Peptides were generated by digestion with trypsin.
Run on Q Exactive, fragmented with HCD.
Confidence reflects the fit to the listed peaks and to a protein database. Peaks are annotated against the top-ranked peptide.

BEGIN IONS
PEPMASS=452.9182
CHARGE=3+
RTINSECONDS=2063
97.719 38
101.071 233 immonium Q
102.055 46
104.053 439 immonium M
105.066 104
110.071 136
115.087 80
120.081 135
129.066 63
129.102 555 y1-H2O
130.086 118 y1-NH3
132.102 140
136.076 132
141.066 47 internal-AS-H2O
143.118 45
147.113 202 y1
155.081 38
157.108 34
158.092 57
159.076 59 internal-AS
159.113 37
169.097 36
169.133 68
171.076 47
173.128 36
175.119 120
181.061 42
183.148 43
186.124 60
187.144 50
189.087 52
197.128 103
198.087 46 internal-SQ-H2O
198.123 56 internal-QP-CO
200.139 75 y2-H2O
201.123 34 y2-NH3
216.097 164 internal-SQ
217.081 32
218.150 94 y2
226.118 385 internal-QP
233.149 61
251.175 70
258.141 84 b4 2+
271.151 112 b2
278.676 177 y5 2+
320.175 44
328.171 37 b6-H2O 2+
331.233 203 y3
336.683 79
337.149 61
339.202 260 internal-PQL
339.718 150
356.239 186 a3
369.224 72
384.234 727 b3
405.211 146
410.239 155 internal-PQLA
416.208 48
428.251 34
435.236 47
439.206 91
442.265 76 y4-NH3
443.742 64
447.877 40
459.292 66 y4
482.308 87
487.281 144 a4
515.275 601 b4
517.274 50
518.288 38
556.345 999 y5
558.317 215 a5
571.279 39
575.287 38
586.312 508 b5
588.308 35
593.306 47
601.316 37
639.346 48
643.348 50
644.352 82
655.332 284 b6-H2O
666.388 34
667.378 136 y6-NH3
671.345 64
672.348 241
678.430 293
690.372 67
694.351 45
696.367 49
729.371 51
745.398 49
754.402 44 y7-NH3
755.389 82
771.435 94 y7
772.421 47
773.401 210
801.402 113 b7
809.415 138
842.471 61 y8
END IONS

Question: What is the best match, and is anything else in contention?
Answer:
1. RNLMASQPQLAK: 0.99

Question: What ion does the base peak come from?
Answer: m/z 556.345 corresponds to y5, i.e. the last 5 residues (PQLAK), charge 1+.

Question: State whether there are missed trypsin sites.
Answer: After R1; 1 in total.

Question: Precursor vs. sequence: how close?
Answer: We calculate m/z 452.9187, so the error is -1.2 ppm.

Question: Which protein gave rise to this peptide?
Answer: Plakophilin-1 (PKP1, Q13835), residues 666 to 677.